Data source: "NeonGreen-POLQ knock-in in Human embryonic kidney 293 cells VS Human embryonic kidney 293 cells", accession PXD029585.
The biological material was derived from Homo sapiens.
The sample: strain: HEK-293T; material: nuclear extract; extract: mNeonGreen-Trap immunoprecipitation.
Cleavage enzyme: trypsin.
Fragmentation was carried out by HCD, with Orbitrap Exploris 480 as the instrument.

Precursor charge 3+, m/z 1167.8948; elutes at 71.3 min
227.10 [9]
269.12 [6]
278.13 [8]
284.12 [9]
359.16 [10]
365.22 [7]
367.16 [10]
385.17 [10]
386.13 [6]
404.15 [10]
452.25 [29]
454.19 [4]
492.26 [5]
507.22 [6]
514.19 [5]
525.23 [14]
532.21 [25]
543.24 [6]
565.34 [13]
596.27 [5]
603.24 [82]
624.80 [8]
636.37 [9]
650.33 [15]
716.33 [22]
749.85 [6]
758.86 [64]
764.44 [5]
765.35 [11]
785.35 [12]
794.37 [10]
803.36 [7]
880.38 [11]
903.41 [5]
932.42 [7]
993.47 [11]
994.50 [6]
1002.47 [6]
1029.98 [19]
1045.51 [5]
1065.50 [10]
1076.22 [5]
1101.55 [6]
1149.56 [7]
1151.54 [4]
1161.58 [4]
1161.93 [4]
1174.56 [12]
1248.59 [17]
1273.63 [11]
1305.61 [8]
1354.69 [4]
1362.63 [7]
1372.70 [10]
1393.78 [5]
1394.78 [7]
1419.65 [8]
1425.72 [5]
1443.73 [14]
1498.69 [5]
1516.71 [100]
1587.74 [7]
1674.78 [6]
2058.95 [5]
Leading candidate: LASPSGSTSSGLEVVAPEGTSAPGGGPGTLDDSATICR (very strong)
PTMs: none | Theoretical neutral mass: 3500.6577 Da | Intensity explained: 57% | Bond coverage: 20 of 37 | Species: Homo sapiens
Ions assigned:
1516.71	y16
758.86	y16++
1029.98	y22++
1248.59	y12
650.33	y6
1443.73	b16
1174.56	b13
993.47	y9
765.35	y7
880.38	y8
1273.63	b14
1065.50	y23++
1372.70	b15
385.17	PEGT internal
794.37	y17++
284.12	PEG internal
227.10	PE internal
1305.61	y13
1419.65	y15
278.13	y2
624.80	y12++
932.42	b11
1362.63	y14
1587.74	y17
749.85	y16-H2O++
543.24	PEGTSA internal
269.12	PGGG internal
1674.78	y18
1425.72	b16-H2O
2058.95	y22
1498.69	y16-H2O
1045.51	b12
492.26	y4
1151.54	y11
1354.69	b15-H2O